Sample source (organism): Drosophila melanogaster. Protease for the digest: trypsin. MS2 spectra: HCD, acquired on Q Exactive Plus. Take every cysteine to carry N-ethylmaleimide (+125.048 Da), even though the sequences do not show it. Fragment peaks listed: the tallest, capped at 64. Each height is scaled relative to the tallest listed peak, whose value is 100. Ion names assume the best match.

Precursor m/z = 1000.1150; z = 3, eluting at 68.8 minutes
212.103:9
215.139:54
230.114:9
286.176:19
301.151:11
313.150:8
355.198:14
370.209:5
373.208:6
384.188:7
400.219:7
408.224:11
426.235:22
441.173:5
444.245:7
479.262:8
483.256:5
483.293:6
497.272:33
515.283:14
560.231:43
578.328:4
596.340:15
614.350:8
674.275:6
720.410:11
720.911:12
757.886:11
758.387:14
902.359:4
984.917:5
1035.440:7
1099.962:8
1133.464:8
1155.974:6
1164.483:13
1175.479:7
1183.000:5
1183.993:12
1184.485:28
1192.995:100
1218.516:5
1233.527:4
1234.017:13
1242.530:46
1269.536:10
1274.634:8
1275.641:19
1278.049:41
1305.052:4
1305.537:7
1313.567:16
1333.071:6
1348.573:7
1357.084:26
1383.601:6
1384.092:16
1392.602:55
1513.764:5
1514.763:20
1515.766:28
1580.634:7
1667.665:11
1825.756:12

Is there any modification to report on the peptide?
No reportable modification.

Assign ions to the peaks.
{"NP internal": 212.10, "b2": 215.14, "ASA internal": 230.11, "b3": 286.18, "ASAA internal": 301.15, "b4-18": 355.20, "b4": 373.21, "b5-18": 426.24, "PNND internal": 441.17, "b5": 444.25, "b6-18": 497.27, "b6": 515.28, "y5": 560.23, "b7-18": 596.34, "b7": 614.35, "y6": 674.28, "y8": 902.36, "y18^2": 984.92, "y19^2": 1035.44, "y20^2": 1099.96, "y21-17^2": 1155.97, "y21^2": 1164.48, "y22-18^2": 1183.99, "y22-17^2": 1184.49, "y22^2": 1193.00, "y23-18^2": 1233.53, "y23-17^2": 1234.02, "y23^2": 1242.53, "y24-17^2": 1269.54, "y24^2": 1278.05, "y25-17^2": 1305.05, "y25^2": 1313.57, "y26-17^2": 1348.57, "y26^2": 1357.08, "y27-18^2": 1383.60, "y27-17^2": 1384.09, "y27^2": 1392.60, "y14": 1580.63, "y15": 1667.67}

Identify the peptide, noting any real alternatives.
TIASAAVGEETSTLSSTSHEHNNNPNNDT
Reliability: 99%
Next best: none close

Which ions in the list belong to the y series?
y5, y6, y8, y14, y15, y18, y19, y20, y21, y22, y23, y24, y25, y26 and y27.

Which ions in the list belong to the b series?
b2, b3, b4, b5, b6 and b7.